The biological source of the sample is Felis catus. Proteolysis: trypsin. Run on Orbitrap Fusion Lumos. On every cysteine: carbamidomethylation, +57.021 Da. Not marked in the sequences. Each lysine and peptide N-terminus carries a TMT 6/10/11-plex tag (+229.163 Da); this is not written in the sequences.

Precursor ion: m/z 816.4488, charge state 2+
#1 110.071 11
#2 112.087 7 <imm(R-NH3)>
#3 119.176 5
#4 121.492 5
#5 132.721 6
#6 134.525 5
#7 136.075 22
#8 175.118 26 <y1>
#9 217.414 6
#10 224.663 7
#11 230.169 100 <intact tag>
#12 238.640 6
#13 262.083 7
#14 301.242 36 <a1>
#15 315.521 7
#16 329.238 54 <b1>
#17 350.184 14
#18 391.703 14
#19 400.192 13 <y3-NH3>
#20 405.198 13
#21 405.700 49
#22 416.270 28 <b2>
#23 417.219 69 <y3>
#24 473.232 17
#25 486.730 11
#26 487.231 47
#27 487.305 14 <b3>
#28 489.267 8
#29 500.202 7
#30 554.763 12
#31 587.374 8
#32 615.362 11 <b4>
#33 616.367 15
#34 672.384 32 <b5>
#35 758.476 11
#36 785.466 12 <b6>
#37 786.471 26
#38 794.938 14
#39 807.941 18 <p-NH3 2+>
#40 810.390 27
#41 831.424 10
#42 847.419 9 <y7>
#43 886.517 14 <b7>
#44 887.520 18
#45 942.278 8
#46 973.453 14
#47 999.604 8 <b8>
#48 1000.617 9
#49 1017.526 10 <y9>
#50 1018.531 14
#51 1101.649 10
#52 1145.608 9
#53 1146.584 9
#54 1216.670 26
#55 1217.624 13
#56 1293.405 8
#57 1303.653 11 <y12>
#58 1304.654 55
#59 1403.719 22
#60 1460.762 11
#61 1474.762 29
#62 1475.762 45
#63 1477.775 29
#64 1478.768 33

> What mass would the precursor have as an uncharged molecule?
That works out to 1630.883 Da: (m/z − 1.00728) × 2.

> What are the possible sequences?
VSAQGITLTDNQR
Probability correct: 99%

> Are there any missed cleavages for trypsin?
No, none.